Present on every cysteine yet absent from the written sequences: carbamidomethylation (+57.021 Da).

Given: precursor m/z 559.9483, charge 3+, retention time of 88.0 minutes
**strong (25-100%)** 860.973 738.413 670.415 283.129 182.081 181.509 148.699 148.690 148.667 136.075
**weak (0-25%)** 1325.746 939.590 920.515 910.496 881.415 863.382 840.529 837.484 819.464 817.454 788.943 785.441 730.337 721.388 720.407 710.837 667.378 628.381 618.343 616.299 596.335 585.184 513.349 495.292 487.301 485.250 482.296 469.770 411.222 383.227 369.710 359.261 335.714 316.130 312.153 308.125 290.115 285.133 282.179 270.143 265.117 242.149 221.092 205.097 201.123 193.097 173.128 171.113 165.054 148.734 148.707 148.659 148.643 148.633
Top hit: HFTVMNYDPDVVLK
Probability correct: 0.90
Elemental formula: C77H116N18O22S; Monoisotopic mass: 1676.8232 Da; Precursor error: -0.1 ppm; Matched intensity: 14%; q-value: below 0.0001; Order not fixed by the main ion series: H1-F2, T3-V4, P9-V11, V12-K14
Annotation: 136.075 immonium Y, 285.133 b2, 335.714 y6++, 359.261 y3, 485.250 b4, 616.299 b5, 670.415 y6, 730.337 b6, 785.441 y7
Probably co-isolated: GYSLVSGGTDNHLVLVDLRPK/4 at m/z 560.81, with 221.092 b2, 308.125 b3, 513.349 y4, 628.381 y5, 840.529 y7

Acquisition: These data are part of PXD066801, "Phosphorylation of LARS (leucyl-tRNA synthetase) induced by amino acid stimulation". The sample under study is from Homo sapiens. Experimental condition: strain: HEK293T; material: cells; genotype: overexpression of FLAG-tagged LARS; extract: anti-FLAG affinity purification, in-gel digest of LARS band. The sample was digested using trypsin. Instrument for these spectra: Orbitrap Eclipse.